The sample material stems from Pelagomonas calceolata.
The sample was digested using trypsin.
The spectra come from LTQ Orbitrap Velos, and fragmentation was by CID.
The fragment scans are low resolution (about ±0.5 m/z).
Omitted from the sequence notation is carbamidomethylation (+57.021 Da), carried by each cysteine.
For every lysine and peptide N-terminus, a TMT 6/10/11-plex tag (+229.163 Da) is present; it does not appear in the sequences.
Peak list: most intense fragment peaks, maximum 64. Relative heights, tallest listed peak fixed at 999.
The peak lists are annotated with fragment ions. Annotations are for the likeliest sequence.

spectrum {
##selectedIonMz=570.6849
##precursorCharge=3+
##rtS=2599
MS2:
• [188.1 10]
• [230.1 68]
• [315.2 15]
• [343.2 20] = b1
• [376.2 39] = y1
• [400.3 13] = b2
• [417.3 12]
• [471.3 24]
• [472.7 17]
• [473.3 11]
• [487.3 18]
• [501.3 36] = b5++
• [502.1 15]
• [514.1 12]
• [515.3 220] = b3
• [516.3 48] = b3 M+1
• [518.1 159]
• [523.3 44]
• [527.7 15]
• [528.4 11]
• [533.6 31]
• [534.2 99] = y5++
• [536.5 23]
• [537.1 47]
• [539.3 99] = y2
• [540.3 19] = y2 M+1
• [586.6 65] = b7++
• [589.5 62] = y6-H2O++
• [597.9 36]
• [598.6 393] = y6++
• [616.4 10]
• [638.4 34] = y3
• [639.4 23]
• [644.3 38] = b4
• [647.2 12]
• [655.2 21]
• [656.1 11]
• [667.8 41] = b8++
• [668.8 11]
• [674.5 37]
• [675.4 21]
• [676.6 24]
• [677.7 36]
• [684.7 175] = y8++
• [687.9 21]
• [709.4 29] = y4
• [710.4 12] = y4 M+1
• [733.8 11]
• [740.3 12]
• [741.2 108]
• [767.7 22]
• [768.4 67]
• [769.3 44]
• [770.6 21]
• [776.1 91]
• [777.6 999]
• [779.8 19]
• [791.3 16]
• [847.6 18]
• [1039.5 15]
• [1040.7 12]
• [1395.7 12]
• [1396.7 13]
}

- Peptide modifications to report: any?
  None.

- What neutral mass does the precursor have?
  1709.033 Da; that is (m/z − 1.00728) times 3.

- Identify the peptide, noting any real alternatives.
  LGDEKAVYK
Estimated probability: 0.99
Also possible: nothing close

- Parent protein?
  Uncharacterized protein (PCAL00307_LOCUS65, A0A7S3ZIZ9), residues 111 to 119; the same sequence is also encoded elsewhere (other genes: 1).

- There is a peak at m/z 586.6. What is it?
  The identity of the m/z 586.6 peak is b7++: the first 7 residues (LGDEKAV), charge 2+.

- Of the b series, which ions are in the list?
  b1, b2, b3, b4, b5, b7 and b8.

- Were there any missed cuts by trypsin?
  1 (after K5).